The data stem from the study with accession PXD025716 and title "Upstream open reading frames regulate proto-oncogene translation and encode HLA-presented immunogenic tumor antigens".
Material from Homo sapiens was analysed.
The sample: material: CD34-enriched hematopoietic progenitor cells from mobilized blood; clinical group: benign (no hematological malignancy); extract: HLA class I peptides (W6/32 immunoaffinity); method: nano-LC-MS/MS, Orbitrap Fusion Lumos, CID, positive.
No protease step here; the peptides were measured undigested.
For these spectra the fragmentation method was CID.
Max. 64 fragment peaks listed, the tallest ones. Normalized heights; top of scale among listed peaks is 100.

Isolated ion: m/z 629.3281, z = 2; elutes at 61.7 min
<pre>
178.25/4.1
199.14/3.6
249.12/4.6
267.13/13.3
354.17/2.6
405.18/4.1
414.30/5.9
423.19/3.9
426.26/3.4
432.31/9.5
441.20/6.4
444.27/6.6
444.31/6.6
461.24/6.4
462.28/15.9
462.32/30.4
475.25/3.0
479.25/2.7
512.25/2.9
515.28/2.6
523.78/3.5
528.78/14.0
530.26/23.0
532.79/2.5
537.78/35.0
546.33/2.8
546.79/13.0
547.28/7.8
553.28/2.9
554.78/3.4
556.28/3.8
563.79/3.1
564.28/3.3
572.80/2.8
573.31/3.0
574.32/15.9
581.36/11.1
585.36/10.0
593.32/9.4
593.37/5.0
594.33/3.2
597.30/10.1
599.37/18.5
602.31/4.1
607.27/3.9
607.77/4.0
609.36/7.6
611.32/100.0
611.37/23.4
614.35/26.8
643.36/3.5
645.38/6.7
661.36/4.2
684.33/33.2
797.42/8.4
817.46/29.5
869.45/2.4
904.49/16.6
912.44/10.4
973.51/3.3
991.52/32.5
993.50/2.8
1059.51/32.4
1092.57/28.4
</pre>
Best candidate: VVFDISRSSTF (99%)
Modifications: none | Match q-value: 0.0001 | Precursor neutral mass: 1256.642 Da | Order not shown by the fragments: none
Ion assignments:
ion	m/z
b2	199.14
y2-H2O	249.12
y2	267.13
y3	354.17
y4-H2O	423.19
y4	441.20
b4	461.24
internal VFDI	475.25
y9++	530.26
b10-H2O++	537.78
a5	546.33
b10++	546.79
b5	574.32
y5	597.30
b6	661.36
y6	684.33
y7	797.42
b7	817.46
b8	904.49
y8	912.44
b9-H2O	973.51
b9	991.52
y9	1059.51
b10	1092.57